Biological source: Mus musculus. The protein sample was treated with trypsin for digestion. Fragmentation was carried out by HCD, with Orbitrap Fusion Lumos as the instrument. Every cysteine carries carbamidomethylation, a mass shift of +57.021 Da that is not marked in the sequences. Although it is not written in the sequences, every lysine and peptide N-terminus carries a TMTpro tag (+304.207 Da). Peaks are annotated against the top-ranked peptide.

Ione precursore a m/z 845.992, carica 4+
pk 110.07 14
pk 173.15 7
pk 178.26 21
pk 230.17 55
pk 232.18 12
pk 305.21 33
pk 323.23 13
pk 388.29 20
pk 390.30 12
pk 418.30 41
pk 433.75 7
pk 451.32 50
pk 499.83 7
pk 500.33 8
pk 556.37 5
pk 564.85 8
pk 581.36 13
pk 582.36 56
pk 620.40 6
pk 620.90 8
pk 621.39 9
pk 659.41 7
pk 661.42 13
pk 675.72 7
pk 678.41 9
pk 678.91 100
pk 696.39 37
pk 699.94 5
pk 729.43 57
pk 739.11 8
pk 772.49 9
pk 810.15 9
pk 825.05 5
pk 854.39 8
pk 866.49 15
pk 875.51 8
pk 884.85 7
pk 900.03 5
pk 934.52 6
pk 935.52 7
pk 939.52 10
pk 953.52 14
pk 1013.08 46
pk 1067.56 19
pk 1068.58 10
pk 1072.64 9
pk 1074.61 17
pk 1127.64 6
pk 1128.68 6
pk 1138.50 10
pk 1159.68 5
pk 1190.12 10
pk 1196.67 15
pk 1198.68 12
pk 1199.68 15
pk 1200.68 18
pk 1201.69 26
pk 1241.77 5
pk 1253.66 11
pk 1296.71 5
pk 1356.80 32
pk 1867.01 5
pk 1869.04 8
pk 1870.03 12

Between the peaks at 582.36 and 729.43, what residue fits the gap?
The difference is 147.07, which corresponds to phenylalanine (F), residue mass 147.07.

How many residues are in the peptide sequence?
Residue count: 18.

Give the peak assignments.
110.07 -> H immonium; 305.21 -> intact tag; 390.30 -> a1; 418.30 -> b1; 433.75 -> y4(2+); 451.32 -> y1; 564.85 -> b4(2+); 581.36 -> b2; 582.36 -> y2; 621.39 -> b5(2+); 659.41 -> int(PEK); 661.42 -> int(DKI); 675.72 -> y12(3+); 678.91 -> b6(2+); 696.39 -> b3; 729.43 -> y3; 739.11 -> b11(3+); 772.49 -> int(PEKL); 810.15 -> b13(3+); 866.49 -> y4; 884.85 -> b15(3+); 900.03 -> y10(2+); 953.52 -> y5; 1013.08 -> y12(2+); 1067.56 -> y6; 1128.68 -> b4; 1241.77 -> b5; 1253.66 -> y8; 1356.80 -> b6

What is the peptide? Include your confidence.
  LYDKIDPEKLSVNSHFMK | 0.99